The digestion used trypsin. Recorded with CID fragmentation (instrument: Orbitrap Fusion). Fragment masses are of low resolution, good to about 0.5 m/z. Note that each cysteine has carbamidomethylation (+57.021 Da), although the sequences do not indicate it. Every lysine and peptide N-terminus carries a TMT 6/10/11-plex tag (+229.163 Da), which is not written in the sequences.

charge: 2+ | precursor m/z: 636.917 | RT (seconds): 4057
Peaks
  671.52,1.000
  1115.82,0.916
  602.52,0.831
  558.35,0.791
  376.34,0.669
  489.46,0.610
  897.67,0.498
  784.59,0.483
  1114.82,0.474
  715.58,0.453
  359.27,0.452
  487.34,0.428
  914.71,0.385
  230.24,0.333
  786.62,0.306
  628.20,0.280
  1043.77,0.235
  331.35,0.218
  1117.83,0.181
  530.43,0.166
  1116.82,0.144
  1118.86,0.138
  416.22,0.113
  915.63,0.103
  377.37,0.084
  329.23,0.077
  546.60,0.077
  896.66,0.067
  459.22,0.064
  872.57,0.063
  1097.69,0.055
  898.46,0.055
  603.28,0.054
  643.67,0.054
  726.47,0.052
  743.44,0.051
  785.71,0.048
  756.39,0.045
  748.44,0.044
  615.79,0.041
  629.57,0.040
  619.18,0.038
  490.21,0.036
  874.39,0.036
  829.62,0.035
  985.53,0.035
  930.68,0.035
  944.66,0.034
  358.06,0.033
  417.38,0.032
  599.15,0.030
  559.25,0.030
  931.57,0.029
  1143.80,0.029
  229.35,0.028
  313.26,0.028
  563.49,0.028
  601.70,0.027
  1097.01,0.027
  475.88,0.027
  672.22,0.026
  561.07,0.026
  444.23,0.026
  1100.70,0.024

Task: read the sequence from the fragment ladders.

Precursor: m/z 636.917; charge: 2+; neutral mass: 1271.819 Da.

y ions: C-terminus first, starting mass water plus a proton (19.018):
y1 376.34: +357.32 = K(+229.16)
y2 489.46: +113.12 = L/I
y3 602.52: +113.06 = L/I
y4 715.58: +113.06 = L/I
y5 786.62: +71.04 = A
y6 914.71: +128.09 = Q
Difference between MH+ and the last y ion: 358.12 = E with the terminal +229.16

Series: b; read from: N-terminus; start: a proton (1.007):
b1 359.27: +358.26 = E with the terminal +229.16
b2 487.34: +128.07 = Q
b3 558.35: +71.01 = A
b4 671.52: +113.17 = L/I
b5 784.59: +113.07 = L/I
b6 897.67: +113.08 = L/I
Last b ion to whole peptide (MH+, less water): 357.15 = K(+229.16)

The sequence assigned to this spectrum is EQAILLK, and its computed mass is 1271.822 Da. Note that the steps do not separate L from I.

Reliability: fairly high
Close rivals: EQALLIK [very low]
Fragment matches (top candidate): {"671.52": "b4", "602.52": "y3", "558.35": "b3", "376.34": "y1", "489.46": "y2", "897.67": "b6", "784.59": "b5", "715.58": "y4", "359.27": "b1", "487.34": "b2", "914.71": "y6", "786.62": "y5", "628.20": "precursor-H2O(2+)", "331.35": "a1", "530.43": "a3", "915.63": "y6 isotope", "377.37": "y1 isotope", "896.66": "y6-H2O", "785.71": "b5 isotope", "559.25": "b3 isotope"}